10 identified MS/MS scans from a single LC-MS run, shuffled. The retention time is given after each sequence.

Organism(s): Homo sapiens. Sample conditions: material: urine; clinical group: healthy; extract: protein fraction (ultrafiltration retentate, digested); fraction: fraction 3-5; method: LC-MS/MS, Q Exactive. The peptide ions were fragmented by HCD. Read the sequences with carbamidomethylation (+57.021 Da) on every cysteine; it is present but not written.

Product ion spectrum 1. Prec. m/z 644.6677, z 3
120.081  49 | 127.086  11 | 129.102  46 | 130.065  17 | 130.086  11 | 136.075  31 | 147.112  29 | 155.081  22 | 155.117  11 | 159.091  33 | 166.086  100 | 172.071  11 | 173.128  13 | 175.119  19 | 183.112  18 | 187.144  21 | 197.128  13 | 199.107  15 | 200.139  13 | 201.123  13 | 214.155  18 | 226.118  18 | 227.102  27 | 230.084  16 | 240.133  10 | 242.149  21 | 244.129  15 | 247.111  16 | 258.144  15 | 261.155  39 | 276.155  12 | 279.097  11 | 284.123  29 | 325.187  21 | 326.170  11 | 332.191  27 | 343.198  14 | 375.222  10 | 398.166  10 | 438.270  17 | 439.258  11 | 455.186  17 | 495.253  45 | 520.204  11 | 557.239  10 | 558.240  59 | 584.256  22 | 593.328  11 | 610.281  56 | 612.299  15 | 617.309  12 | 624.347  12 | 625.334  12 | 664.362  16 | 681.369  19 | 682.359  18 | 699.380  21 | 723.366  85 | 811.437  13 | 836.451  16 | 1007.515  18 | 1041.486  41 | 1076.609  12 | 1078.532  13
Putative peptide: QLTLWGPEGNILDYANK
Confidence: very strong, 99%
Competing matches: none in contention
Peaks accounted for:
120.081  49 = unassigned | 127.086  11 = internal-GP-CO | 129.102  46 = y1-H2O | 130.065  17 = unassigned | 130.086  11 = y1-NH3 | 136.075  31 = Y immonium | 147.112  29 = y1 | 155.081  22 = internal-GP | 155.117  11 = unassigned | 159.091  33 = W immonium | 166.086  100 = unassigned | 172.071  11 = internal-GN | 173.128  13 = unassigned | 175.119  19 = unassigned | 183.112  18 = unassigned | 187.144  21 = unassigned | 197.128  13 = unassigned | 199.107  15 = internal-PE-CO | 200.139  13 = unassigned | 201.123  13 = unassigned | 214.155  18 = a2 | 226.118  18 = unassigned | 227.102  27 = internal-PE | 230.084  16 = unassigned | 240.133  10 = unassigned | 242.149  21 = b2 | 244.129  15 = y2-NH3 | 247.111  16 = unassigned | 258.144  15 = unassigned | 261.155  39 = y2 | 276.155  12 = unassigned | 279.097  11 = internal-DY | 284.123  29 = internal-GPE | 325.187  21 = b3-H2O | 326.170  11 = b3-NH3 | 332.191  27 = y3 | 343.198  14 = b3 | 375.222  10 = unassigned | 398.166  10 = internal-PEGN | 438.270  17 = b4-H2O | 439.258  11 = b4-NH3 | 455.186  17 = unassigned | 495.253  45 = y4 | 520.204  11 = unassigned | 557.239  10 = unassigned | 558.240  59 = unassigned | 584.256  22 = unassigned | 593.328  11 = unassigned | 610.281  56 = y5 | 612.299  15 = unassigned | 617.309  12 = y11++ | 624.347  12 = b5-H2O | 625.334  12 = b5-NH3 | 664.362  16 = unassigned | 681.369  19 = b6-H2O | 682.359  18 = b6-NH3 | 699.380  21 = b6 | 723.366  85 = y6 | 811.437  13 = unassigned | 836.451  16 = y7 | 1007.515  18 = y9 | 1041.486  41 = unassigned | 1076.609  12 = unassigned | 1078.532  13 = b10-H2O
Retention time: 44.3 min

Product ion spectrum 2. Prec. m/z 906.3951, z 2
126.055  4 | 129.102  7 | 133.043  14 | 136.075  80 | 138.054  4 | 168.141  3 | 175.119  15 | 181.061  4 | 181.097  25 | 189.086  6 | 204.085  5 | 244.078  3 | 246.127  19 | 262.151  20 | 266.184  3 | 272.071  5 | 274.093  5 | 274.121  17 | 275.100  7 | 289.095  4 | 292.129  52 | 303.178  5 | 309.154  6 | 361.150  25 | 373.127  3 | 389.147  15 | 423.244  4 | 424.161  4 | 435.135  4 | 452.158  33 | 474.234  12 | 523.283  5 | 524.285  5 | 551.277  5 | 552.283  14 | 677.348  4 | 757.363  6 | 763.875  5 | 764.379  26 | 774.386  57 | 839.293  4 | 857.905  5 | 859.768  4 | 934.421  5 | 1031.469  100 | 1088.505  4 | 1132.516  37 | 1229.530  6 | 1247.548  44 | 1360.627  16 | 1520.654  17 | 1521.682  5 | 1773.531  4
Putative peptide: YQCIDTPCPPNYQR
Confidence: very strong, 99%
Competing matches: none in contention
Peaks accounted for:
126.055  4 = unassigned | 129.102  7 = unassigned | 133.043  14 = C(cam) immonium | 136.075  80 = Y immonium | 138.054  4 = unassigned | 168.141  3 = unassigned | 175.119  15 = y1 | 181.061  4 = unassigned | 181.097  25 = unassigned | 189.086  6 = unassigned | 204.085  5 = unassigned | 244.078  3 = unassigned | 246.127  19 = unassigned | 262.151  20 = unassigned | 266.184  3 = unassigned | 272.071  5 = unassigned | 274.093  5 = unassigned | 274.121  17 = b2-H2O | 275.100  7 = b2-NH3 | 289.095  4 = internal-QC | 292.129  52 = b2 | 303.178  5 = y2 | 309.154  6 = internal-PPN | 361.150  25 = unassigned | 373.127  3 = unassigned | 389.147  15 = internal-CID | 423.244  4 = unassigned | 424.161  4 = a3 | 435.135  4 = b3-NH3 | 452.158  33 = b3 | 474.234  12 = unassigned | 523.283  5 = unassigned | 524.285  5 = unassigned | 551.277  5 = unassigned | 552.283  14 = unassigned | 677.348  4 = unassigned | 757.363  6 = y6-NH3 | 763.875  5 = unassigned | 764.379  26 = unassigned | 774.386  57 = y6 | 839.293  4 = unassigned | 857.905  5 = unassigned | 859.768  4 = unassigned | 934.421  5 = y7 | 1031.469  100 = y8 | 1088.505  4 = unassigned | 1132.516  37 = y9 | 1229.530  6 = y10-H2O | 1247.548  44 = y10 | 1360.627  16 = y11 | 1520.654  17 = y12 | 1521.682  5 = unassigned | 1773.531  4 = unassigned
Retention time: 23.7 min

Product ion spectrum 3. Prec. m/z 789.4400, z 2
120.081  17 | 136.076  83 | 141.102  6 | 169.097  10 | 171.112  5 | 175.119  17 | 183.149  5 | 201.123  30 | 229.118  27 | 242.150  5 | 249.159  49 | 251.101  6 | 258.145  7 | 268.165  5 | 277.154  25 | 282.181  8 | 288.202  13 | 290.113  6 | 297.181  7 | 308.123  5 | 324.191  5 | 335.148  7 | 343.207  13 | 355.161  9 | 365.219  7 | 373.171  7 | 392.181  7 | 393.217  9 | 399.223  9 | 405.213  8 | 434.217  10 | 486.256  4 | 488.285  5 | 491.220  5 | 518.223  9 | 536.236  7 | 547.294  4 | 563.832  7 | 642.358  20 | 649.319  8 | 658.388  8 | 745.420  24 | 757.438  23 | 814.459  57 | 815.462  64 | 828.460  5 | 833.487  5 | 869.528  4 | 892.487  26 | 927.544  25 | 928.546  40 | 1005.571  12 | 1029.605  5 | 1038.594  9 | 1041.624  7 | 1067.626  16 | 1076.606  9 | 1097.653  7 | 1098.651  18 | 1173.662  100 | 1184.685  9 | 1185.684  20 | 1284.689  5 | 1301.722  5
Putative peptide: YLQPALFSGLAELR
Confidence: very strong, 99%
Competing matches: none in contention
Peaks accounted for:
120.081  17 = F immonium | 136.076  83 = Y immonium | 141.102  6 = internal-PA-CO | 169.097  10 = internal-PA | 171.112  5 = internal-GL | 175.119  17 = y1 | 183.149  5 = unassigned | 201.123  30 = unassigned | 229.118  27 = unassigned | 242.150  5 = internal-LQ | 249.159  49 = a2 | 251.101  6 = unassigned | 258.145  7 = internal-SGL | 268.165  5 = unassigned | 277.154  25 = b2 | 282.181  8 = internal-PAL | 288.202  13 = y2 | 290.113  6 = unassigned | 297.181  7 = unassigned | 308.123  5 = unassigned | 324.191  5 = unassigned | 335.148  7 = unassigned | 343.207  13 = unassigned | 355.161  9 = unassigned | 365.219  7 = unassigned | 373.171  7 = unassigned | 392.181  7 = unassigned | 393.217  9 = unassigned | 399.223  9 = unassigned | 405.213  8 = b3 | 434.217  10 = unassigned | 486.256  4 = unassigned | 488.285  5 = y4 | 491.220  5 = unassigned | 518.223  9 = unassigned | 536.236  7 = unassigned | 547.294  4 = unassigned | 563.832  7 = unassigned | 642.358  20 = y12-H2O++ | 649.319  8 = unassigned | 658.388  8 = y6 | 745.420  24 = y7 | 757.438  23 = unassigned | 814.459  57 = unassigned | 815.462  64 = unassigned | 828.460  5 = unassigned | 833.487  5 = unassigned | 869.528  4 = unassigned | 892.487  26 = y8 | 927.544  25 = unassigned | 928.546  40 = unassigned | 1005.571  12 = y9 | 1029.605  5 = unassigned | 1038.594  9 = unassigned | 1041.624  7 = unassigned | 1067.626  16 = unassigned | 1076.606  9 = y10 | 1097.653  7 = unassigned | 1098.651  18 = unassigned | 1173.662  100 = y11 | 1184.685  9 = unassigned | 1185.684  20 = unassigned | 1284.689  5 = y12-NH3 | 1301.722  5 = y12
Retention time: 46.3 min

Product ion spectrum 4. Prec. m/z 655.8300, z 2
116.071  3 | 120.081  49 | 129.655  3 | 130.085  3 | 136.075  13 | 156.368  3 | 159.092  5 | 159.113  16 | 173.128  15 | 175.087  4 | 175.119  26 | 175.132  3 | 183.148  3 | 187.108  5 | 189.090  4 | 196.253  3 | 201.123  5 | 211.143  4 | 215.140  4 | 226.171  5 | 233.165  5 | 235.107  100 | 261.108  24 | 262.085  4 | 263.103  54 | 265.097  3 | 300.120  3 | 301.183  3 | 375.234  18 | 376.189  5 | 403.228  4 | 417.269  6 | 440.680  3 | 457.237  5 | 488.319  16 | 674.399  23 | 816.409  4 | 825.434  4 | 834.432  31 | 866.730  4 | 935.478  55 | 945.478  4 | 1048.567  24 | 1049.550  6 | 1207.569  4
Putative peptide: DFLTCWLSIR
Confidence: very strong, 99%
Competing matches: none in contention
Peaks accounted for:
116.071  3 = unassigned | 120.081  49 = F immonium | 129.655  3 = unassigned | 130.085  3 = unassigned | 136.075  13 = unassigned | 156.368  3 = unassigned | 159.092  5 = W immonium | 159.113  16 = unassigned | 173.128  15 = internal-LS-CO | 175.087  4 = unassigned | 175.119  26 = y1 | 175.132  3 = unassigned | 183.148  3 = unassigned | 187.108  5 = unassigned | 189.090  4 = unassigned | 196.253  3 = unassigned | 201.123  5 = internal-LS | 211.143  4 = unassigned | 215.140  4 = internal-LT | 226.171  5 = unassigned | 233.165  5 = unassigned | 235.107  100 = a2 | 261.108  24 = unassigned | 262.085  4 = internal-TC | 263.103  54 = b2 | 265.097  3 = unassigned | 300.120  3 = unassigned | 301.183  3 = unassigned | 375.234  18 = y3 | 376.189  5 = b3 | 403.228  4 = unassigned | 417.269  6 = unassigned | 440.680  3 = unassigned | 457.237  5 = unassigned | 488.319  16 = y4 | 674.399  23 = y5 | 816.409  4 = unassigned | 825.434  4 = unassigned | 834.432  31 = y6 | 866.730  4 = unassigned | 935.478  55 = y7 | 945.478  4 = unassigned | 1048.567  24 = y8 | 1049.550  6 = unassigned | 1207.569  4 = unassigned
Retention time: 51.6 min

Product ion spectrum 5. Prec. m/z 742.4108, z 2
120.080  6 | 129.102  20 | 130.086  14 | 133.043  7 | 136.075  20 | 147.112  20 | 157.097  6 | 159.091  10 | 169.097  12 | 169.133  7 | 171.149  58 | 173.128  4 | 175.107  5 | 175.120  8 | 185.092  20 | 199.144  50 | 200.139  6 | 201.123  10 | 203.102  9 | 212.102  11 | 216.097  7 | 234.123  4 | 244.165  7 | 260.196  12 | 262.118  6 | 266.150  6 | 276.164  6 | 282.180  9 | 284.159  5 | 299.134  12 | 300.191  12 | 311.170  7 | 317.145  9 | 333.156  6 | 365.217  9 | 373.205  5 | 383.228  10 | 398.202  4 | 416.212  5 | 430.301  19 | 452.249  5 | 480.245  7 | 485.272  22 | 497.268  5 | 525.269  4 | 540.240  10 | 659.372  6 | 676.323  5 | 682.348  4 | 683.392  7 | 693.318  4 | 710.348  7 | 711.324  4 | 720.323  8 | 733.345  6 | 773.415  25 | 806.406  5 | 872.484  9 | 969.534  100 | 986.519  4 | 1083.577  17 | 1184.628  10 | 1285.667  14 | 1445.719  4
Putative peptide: VVTTNPVNNDGILK
Confidence: very strong, 99%
Competing matches: none in contention
Peaks accounted for:
120.080  6 = unassigned | 129.102  20 = y1-H2O | 130.086  14 = y1-NH3 | 133.043  7 = unassigned | 136.075  20 = unassigned | 147.112  20 = y1 | 157.097  6 = unassigned | 159.091  10 = unassigned | 169.097  12 = unassigned | 169.133  7 = unassigned | 171.149  58 = a2 | 173.128  4 = internal-VT-CO | 175.107  5 = internal-TT-CO | 175.120  8 = unassigned | 185.092  20 = internal-TT-H2O | 199.144  50 = b2 | 200.139  6 = unassigned | 201.123  10 = internal-VT | 203.102  9 = internal-TT | 212.102  11 = internal-NP | 216.097  7 = internal-TN | 234.123  4 = unassigned | 244.165  7 = unassigned | 260.196  12 = y2 | 262.118  6 = unassigned | 266.150  6 = unassigned | 276.164  6 = unassigned | 282.180  9 = b3-H2O | 284.159  5 = unassigned | 299.134  12 = internal-TTN-H2O | 300.191  12 = b3 | 311.170  7 = internal-NPV | 317.145  9 = internal-TTN | 333.156  6 = unassigned | 365.217  9 = unassigned | 373.205  5 = unassigned | 383.228  10 = b4-H2O | 398.202  4 = unassigned | 416.212  5 = internal-VTTN | 430.301  19 = y4 | 452.249  5 = unassigned | 480.245  7 = unassigned | 485.272  22 = y9++ | 497.268  5 = b5-H2O | 525.269  4 = unassigned | 540.240  10 = internal-PVNND | 659.372  6 = y6 | 676.323  5 = unassigned | 682.348  4 = unassigned | 683.392  7 = unassigned | 693.318  4 = unassigned | 710.348  7 = unassigned | 711.324  4 = unassigned | 720.323  8 = unassigned | 733.345  6 = unassigned | 773.415  25 = y7 | 806.406  5 = unassigned | 872.484  9 = y8 | 969.534  100 = y9 | 986.519  4 = unassigned | 1083.577  17 = y10 | 1184.628  10 = y11 | 1285.667  14 = y12 | 1445.719  4 = unassigned
Retention time: 26.1 min

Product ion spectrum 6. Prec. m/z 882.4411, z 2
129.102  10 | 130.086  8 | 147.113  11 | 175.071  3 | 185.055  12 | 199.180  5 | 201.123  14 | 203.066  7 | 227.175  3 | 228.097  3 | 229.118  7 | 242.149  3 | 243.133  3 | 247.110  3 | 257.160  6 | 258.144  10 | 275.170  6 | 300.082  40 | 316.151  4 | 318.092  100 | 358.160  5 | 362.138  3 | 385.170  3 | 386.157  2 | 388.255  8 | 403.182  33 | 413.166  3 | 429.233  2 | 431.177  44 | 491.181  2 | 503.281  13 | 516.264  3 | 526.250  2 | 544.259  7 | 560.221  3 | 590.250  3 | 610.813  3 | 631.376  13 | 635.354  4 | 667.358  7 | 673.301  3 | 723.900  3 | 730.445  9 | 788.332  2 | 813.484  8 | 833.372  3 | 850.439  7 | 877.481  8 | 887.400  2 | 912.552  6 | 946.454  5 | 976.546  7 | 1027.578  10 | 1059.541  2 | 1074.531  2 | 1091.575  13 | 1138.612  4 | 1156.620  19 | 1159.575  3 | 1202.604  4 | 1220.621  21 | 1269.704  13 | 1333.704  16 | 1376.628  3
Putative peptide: DSDIIEDVM(ox)VKDLQK
Confidence: very strong, 99%
Competing matches: none in contention
Peaks accounted for:
129.102  10 = y1-H2O | 130.086  8 = y1-NH3 | 147.113  11 = y1 | 175.071  3 = a2 | 185.055  12 = b2-H2O | 199.180  5 = internal-II-CO | 201.123  14 = internal-DI-CO | 203.066  7 = b2 | 227.175  3 = internal-II | 228.097  3 = unassigned | 229.118  7 = internal-DI | 242.149  3 = internal-LQ | 243.133  3 = internal-IE | 247.110  3 = internal-VM(ox) | 257.160  6 = y2-H2O | 258.144  10 = y2-NH3 | 275.170  6 = y2 | 300.082  40 = b3-H2O | 316.151  4 = internal-SDI | 318.092  100 = b3 | 358.160  5 = internal-IED | 362.138  3 = internal-DVM(ox) | 385.170  3 = unassigned | 386.157  2 = unassigned | 388.255  8 = y3 | 403.182  33 = a4 | 413.166  3 = b4-H2O | 429.233  2 = internal-SDII | 431.177  44 = b4 | 491.181  2 = internal-EDVM(ox) | 503.281  13 = y4 | 516.264  3 = a5 | 526.250  2 = b5-H2O | 544.259  7 = b5 | 560.221  3 = unassigned | 590.250  3 = unassigned | 610.813  3 = y10++ | 631.376  13 = y5 | 635.354  4 = y11-CH4SO++ | 667.358  7 = y11++ | 673.301  3 = b6 | 723.900  3 = y12++ | 730.445  9 = y6 | 788.332  2 = b7 | 813.484  8 = y7-CH4SO | 833.372  3 = unassigned | 850.439  7 = p-CH4SO++ | 877.481  8 = y7 | 887.400  2 = b8 | 912.552  6 = y8-CH4SO | 946.454  5 = unassigned | 976.546  7 = y8 | 1027.578  10 = y9-CH4SO | 1059.541  2 = unassigned | 1074.531  2 = unassigned | 1091.575  13 = y9 | 1138.612  4 = unassigned | 1156.620  19 = y10-CH4SO | 1159.575  3 = unassigned | 1202.604  4 = y10-H2O | 1220.621  21 = y10 | 1269.704  13 = y11-CH4SO | 1333.704  16 = y11 | 1376.628  3 = b12
Retention time: 31.2 min

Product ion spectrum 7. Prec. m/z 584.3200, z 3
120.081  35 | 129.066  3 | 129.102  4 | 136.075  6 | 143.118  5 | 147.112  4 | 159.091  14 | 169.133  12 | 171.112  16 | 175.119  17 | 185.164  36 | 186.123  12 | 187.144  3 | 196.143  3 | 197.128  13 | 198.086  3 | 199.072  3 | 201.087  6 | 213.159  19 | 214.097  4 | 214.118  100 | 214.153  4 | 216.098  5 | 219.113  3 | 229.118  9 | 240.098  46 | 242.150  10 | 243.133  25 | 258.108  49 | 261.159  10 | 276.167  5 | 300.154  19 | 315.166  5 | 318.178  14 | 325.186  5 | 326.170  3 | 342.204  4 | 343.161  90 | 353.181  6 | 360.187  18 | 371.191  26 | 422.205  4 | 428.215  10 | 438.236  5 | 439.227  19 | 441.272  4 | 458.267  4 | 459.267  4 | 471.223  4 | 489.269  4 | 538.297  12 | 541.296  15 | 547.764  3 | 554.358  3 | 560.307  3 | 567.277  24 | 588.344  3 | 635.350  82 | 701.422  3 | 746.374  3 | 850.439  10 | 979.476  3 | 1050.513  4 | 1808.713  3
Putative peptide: LVLDLFAESQPVYTR
Confidence: very strong, 99%
Competing matches: none in contention
Peaks accounted for:
120.081  35 = F immonium | 129.066  3 = unassigned | 129.102  4 = unassigned | 136.075  6 = Y immonium | 143.118  5 = unassigned | 147.112  4 = unassigned | 159.091  14 = unassigned | 169.133  12 = unassigned | 171.112  16 = unassigned | 175.119  17 = y1 | 185.164  36 = a2 | 186.123  12 = unassigned | 187.144  3 = unassigned | 196.143  3 = unassigned | 197.128  13 = unassigned | 198.086  3 = unassigned | 199.072  3 = unassigned | 201.087  6 = unassigned | 213.159  19 = b2 | 214.097  4 = unassigned | 214.118  100 = unassigned | 214.153  4 = unassigned | 216.098  5 = unassigned | 219.113  3 = unassigned | 229.118  9 = unassigned | 240.098  46 = unassigned | 242.150  10 = unassigned | 243.133  25 = unassigned | 258.108  49 = unassigned | 261.159  10 = unassigned | 276.167  5 = y2 | 300.154  19 = unassigned | 315.166  5 = unassigned | 318.178  14 = y5++ | 325.186  5 = internal-QPV | 326.170  3 = unassigned | 342.204  4 = internal-LDL | 343.161  90 = unassigned | 353.181  6 = unassigned | 360.187  18 = unassigned | 371.191  26 = unassigned | 422.205  4 = y3-NH3 | 428.215  10 = unassigned | 438.236  5 = unassigned | 439.227  19 = y3 | 441.272  4 = b4 | 458.267  4 = unassigned | 459.267  4 = unassigned | 471.223  4 = unassigned | 489.269  4 = internal-LDLF | 538.297  12 = y4 | 541.296  15 = unassigned | 547.764  3 = unassigned | 554.358  3 = b5 | 560.307  3 = unassigned | 567.277  24 = unassigned | 588.344  3 = unassigned | 635.350  82 = y5 | 701.422  3 = b6 | 746.374  3 = y6-NH3 | 850.439  10 = y7 | 979.476  3 = y8 | 1050.513  4 = y9 | 1808.713  3 = unassigned
Retention time: 44.2 min

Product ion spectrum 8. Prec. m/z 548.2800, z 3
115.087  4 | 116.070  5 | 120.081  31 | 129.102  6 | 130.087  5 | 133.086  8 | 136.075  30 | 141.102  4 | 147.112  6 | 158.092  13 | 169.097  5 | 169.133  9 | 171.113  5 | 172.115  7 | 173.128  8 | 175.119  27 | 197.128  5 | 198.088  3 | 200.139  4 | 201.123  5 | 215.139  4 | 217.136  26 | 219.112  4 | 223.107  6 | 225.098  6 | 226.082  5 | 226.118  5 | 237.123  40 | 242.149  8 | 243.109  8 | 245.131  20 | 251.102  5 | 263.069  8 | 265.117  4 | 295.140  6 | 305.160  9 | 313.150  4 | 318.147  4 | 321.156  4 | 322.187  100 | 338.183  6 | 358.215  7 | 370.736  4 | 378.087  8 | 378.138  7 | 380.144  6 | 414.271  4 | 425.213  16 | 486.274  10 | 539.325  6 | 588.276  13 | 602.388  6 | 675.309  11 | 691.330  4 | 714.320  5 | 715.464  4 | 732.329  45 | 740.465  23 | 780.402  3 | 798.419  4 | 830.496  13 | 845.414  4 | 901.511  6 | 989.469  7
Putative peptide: MLLQPAGSLGSYSYR
Confidence: very strong, 99%
Competing matches: none in contention
Peaks accounted for:
115.087  4 = unassigned | 116.070  5 = unassigned | 120.081  31 = unassigned | 129.102  6 = unassigned | 130.087  5 = unassigned | 133.086  8 = unassigned | 136.075  30 = Y immonium | 141.102  4 = unassigned | 147.112  6 = unassigned | 158.092  13 = y1-NH3 | 169.097  5 = unassigned | 169.133  9 = unassigned | 171.113  5 = unassigned | 172.115  7 = unassigned | 173.128  8 = unassigned | 175.119  27 = y1 | 197.128  5 = unassigned | 198.088  3 = unassigned | 200.139  4 = unassigned | 201.123  5 = unassigned | 215.139  4 = unassigned | 217.136  26 = a2 | 219.112  4 = unassigned | 223.107  6 = unassigned | 225.098  6 = unassigned | 226.082  5 = unassigned | 226.118  5 = internal-PAG | 237.123  40 = unassigned | 242.149  8 = unassigned | 243.109  8 = unassigned | 245.131  20 = b2 | 251.102  5 = unassigned | 263.069  8 = unassigned | 265.117  4 = unassigned | 295.140  6 = unassigned | 305.160  9 = unassigned | 313.150  4 = internal-PAGS | 318.147  4 = unassigned | 321.156  4 = y2-NH3 | 322.187  100 = unassigned | 338.183  6 = y2 | 358.215  7 = b3 | 370.736  4 = unassigned | 378.087  8 = unassigned | 378.138  7 = unassigned | 380.144  6 = unassigned | 414.271  4 = unassigned | 425.213  16 = y3 | 486.274  10 = b4 | 539.325  6 = unassigned | 588.276  13 = y4 | 602.388  6 = unassigned | 675.309  11 = y5 | 691.330  4 = unassigned | 714.320  5 = y6-H2O | 715.464  4 = unassigned | 732.329  45 = y6 | 740.465  23 = unassigned | 780.402  3 = b8-H2O | 798.419  4 = b8 | 830.496  13 = unassigned | 845.414  4 = y7 | 901.511  6 = unassigned | 989.469  7 = y9
Retention time: 33.8 min

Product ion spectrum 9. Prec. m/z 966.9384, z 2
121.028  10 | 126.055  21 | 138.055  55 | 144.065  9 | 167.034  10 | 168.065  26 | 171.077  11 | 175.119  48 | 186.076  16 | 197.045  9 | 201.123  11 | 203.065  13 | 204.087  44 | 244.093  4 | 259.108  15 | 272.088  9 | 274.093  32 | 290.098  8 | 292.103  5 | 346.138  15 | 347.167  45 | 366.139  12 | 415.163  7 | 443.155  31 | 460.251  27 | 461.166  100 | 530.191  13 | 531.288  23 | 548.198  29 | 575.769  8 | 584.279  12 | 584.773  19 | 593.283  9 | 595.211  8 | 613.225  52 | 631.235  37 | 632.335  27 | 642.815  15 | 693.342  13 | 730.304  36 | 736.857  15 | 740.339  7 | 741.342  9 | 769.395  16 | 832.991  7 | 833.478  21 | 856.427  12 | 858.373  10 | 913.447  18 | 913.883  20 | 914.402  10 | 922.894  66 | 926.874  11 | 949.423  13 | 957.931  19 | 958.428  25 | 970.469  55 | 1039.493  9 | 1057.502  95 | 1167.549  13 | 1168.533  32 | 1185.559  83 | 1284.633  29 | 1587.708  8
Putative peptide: (pyro)-QFSDSTVQSGGSHTALGDR
Confidence: very strong, 99%
Competing matches: none in contention
Peaks accounted for:
121.028  10 = unassigned | 126.055  21 = unassigned | 138.055  55 = unassigned | 144.065  9 = unassigned | 167.034  10 = unassigned | 168.065  26 = unassigned | 171.077  11 = unassigned | 175.119  48 = y1 | 186.076  16 = unassigned | 197.045  9 = unassigned | 201.123  11 = internal-TV | 203.065  13 = internal-SD | 204.087  44 = unassigned | 244.093  4 = unassigned | 259.108  15 = b2 | 272.088  9 = internal-SDS-H2O | 274.093  32 = unassigned | 290.098  8 = internal-SDS | 292.103  5 = unassigned | 346.138  15 = b3 | 347.167  45 = y3 | 366.139  12 = unassigned | 415.163  7 = unassigned | 443.155  31 = b4-H2O | 460.251  27 = y4 | 461.166  100 = b4 | 530.191  13 = b5-H2O | 531.288  23 = y5 | 548.198  29 = b5 | 575.769  8 = unassigned | 584.279  12 = y12-H2O++ | 584.773  19 = y12-NH3++ | 593.283  9 = y12++ | 595.211  8 = unassigned | 613.225  52 = unassigned | 631.235  37 = b6-H2O | 632.335  27 = y6 | 642.815  15 = y13++ | 693.342  13 = y14++ | 730.304  36 = b7-H2O | 736.857  15 = y15++ | 740.339  7 = unassigned | 741.342  9 = unassigned | 769.395  16 = y7 | 832.991  7 = unassigned | 833.478  21 = unassigned | 856.427  12 = y8 | 858.373  10 = unassigned | 913.447  18 = y9 | 913.883  20 = unassigned | 914.402  10 = unassigned | 922.894  66 = unassigned | 926.874  11 = unassigned | 949.423  13 = unassigned | 957.931  19 = p-H2O++ | 958.428  25 = p-NH3++ | 970.469  55 = y10 | 1039.493  9 = y11-H2O | 1057.502  95 = y11 | 1167.549  13 = y12-H2O | 1168.533  32 = y12-NH3 | 1185.559  83 = y12 | 1284.633  29 = y13 | 1587.708  8 = unassigned
Retention time: 24.9 min

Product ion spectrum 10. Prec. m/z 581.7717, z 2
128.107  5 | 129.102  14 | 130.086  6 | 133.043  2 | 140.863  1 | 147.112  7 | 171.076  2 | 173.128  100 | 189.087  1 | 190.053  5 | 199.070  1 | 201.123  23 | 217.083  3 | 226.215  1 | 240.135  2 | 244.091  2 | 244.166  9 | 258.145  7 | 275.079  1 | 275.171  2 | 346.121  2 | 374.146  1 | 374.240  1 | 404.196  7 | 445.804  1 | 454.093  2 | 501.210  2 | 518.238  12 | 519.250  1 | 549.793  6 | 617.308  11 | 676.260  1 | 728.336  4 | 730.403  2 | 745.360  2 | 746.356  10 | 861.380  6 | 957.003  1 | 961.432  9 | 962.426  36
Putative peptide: TVTDQ(deam)VNCPK
Confidence: very strong, 99%
Competing matches: none in contention
Peaks accounted for:
128.107  5 = unassigned | 129.102  14 = y1-H2O | 130.086  6 = y1-NH3 | 133.043  2 = C(cam) immonium | 140.863  1 = unassigned | 147.112  7 = y1 | 171.076  2 = unassigned | 173.128  100 = a2 | 189.087  1 = internal-TD-CO | 190.053  5 = unassigned | 199.070  1 = internal-TD-H2O | 201.123  23 = b2 | 217.083  3 = internal-TD | 226.215  1 = unassigned | 240.135  2 = unassigned | 244.091  2 = unassigned | 244.166  9 = y2 | 258.145  7 = unassigned | 275.079  1 = internal-NC | 275.171  2 = unassigned | 346.121  2 = unassigned | 374.146  1 = unassigned | 374.240  1 = unassigned | 404.196  7 = y3 | 445.804  1 = unassigned | 454.093  2 = unassigned | 501.210  2 = y4-NH3 | 518.238  12 = y4 | 519.250  1 = unassigned | 549.793  6 = unassigned | 617.308  11 = y5 | 676.260  1 = unassigned | 728.336  4 = unassigned | 730.403  2 = unassigned | 745.360  2 = unassigned | 746.356  10 = y6 | 861.380  6 = y7 | 957.003  1 = unassigned | 961.432  9 = unassigned | 962.426  36 = y8
Retention time: 15.7 min